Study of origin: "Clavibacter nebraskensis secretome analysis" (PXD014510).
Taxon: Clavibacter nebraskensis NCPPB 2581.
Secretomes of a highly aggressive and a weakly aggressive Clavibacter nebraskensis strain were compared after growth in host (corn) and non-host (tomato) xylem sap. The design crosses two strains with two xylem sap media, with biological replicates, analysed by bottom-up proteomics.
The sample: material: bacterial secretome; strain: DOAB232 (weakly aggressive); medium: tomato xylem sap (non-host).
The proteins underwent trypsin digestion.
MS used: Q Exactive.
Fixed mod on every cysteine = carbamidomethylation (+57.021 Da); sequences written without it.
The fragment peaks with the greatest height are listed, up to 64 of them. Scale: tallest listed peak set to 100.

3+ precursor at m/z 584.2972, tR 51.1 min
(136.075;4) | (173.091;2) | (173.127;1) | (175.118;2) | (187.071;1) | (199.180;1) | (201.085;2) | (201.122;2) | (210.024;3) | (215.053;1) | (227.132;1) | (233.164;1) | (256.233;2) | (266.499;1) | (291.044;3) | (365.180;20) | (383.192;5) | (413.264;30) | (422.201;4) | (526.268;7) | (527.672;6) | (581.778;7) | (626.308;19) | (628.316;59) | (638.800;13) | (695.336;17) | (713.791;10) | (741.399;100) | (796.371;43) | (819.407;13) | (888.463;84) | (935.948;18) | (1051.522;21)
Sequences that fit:
* EGLTVAEYFISTHGAR (90%)
Modified residues: none | Elemental formula: C78H119N21O25 | Precursor mass error: +0.7 ppm | Intensity explained: 62% | Protein: DNA-directed RNA polymerase subunit beta' (rpoC, A0AAI8ZKA0) | Position in protein: 833-848 | Measured neutral mass: 1749.870 Da | Order not shown by the fragments: E1-G2, L3-V5, A6-E7, S11-A15
Explained peaks:
m/z 175.118: y1 +R
m/z 628.316: y6
m/z 741.399: y7 +I
m/z 888.463: y8 +F
m/z 1051.522: y9 +Y
m/z 526.268: y9^2
m/z 626.308: y11^2 +AE
m/z 187.071: b2 +EG
m/z 581.778: y10-H2O^2
m/z 383.192: b4-H2O
m/z 173.091: internal-AE-CO
m/z 173.127: internal-TV-CO
m/z 201.085: internal-AE
m/z 201.122: internal-TV
m/z 136.075: Imm-Y